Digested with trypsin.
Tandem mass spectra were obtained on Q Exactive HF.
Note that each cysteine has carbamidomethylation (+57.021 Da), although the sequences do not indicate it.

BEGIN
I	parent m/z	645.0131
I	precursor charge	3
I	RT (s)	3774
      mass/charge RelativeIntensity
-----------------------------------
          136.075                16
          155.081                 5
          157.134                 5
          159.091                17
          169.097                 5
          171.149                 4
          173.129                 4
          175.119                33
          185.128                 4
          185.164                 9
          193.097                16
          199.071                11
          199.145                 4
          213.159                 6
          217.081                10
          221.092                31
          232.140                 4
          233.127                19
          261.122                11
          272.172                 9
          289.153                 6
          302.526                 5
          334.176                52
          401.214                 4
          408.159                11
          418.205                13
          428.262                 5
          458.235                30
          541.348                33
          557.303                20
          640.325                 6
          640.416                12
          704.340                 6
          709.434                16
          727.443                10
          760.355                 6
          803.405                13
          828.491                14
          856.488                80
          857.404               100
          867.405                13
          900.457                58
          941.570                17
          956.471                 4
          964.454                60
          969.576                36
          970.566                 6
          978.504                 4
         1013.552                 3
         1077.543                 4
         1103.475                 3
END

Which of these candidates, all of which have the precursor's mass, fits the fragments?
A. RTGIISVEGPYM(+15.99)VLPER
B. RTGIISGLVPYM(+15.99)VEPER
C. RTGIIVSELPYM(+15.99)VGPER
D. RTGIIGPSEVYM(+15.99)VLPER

RTGIIVSELPYM(+15.99)VGPER, option C.

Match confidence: 99%
Ion assignments:
175.119 → y1
401.214 → y3
458.235 → y4
557.303 → y5
704.340 → y6
867.405 → y7
964.454 → y8
1077.543 → y9
428.262 → b4
541.348 → b5
640.416 → b6
727.443 → b7
856.488 → b8
969.576 → b9
803.405 → y7-CH4SO
900.457 → y8-CH4SO
709.434 → b7-H2O
828.491 → a8
155.081 → int. GP
185.164 → int. IV-CO
199.071 → int. SE-H2O
213.159 → int. IV
217.081 → int. SE
233.127 → int. PY-CO
261.122 → int. PY
408.159 → int. PYM(+15.99)
136.075 → imm. Y